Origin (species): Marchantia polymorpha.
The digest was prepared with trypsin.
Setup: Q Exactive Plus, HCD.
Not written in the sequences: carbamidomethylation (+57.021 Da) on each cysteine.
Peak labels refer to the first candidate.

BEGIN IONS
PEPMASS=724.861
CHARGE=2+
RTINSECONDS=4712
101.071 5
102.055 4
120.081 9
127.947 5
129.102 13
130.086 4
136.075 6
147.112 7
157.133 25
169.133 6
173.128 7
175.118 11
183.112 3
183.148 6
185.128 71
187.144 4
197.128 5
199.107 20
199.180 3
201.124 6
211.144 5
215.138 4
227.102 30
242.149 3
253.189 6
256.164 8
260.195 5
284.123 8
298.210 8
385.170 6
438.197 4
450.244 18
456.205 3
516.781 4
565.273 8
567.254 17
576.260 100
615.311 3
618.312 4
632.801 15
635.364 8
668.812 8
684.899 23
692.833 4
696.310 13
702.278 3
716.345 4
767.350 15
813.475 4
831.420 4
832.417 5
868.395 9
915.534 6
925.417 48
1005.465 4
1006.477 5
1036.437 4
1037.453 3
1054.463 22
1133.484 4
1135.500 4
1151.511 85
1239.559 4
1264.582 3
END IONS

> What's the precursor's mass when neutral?
The calculation (m/z − 1.00728) × 2 returns 1447.707 Da.

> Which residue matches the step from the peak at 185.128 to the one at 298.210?
Measured gap 113.082 versus residue mass 113.084: a match to leucine or isoleucine (L/I).

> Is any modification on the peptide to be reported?
The answer is no.

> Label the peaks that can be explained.
- y1 +R, 175.118
- y3 +FQ, 450.244
- y4 +D, 565.273
- y5 +M, 696.310
- y6 +A, 767.350
- y7 +T, 868.395
- y8 +G, 925.417
- y9 +E, 1054.463
- y10 +P, 1151.511
- y10++, 576.260
- y11++ +L, 632.801
- b2 +AL, 185.128
- b3 +L, 298.210
- y10-H2O++, 567.254
- a2, 157.133
- p-NH3++, 716.345
- internal LP-CO, 183.148
- internal PE-CO, 199.107
- internal LP, 211.144
- internal PE, 227.102
- internal PEG, 284.123
- internal PEGT, 385.170
- internal PEGTA, 456.205
- Imm-Q, 101.071
- Imm-E, 102.055
- Imm-F, 120.081

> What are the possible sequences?
ALLPEGTAMDFQR
Estimated probability: 99%

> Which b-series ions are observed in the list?
b2 and b3.

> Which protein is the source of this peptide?
Uncharacterized protein (AXG93_2637s1070, A0A176VDQ3), residues 655 to 667.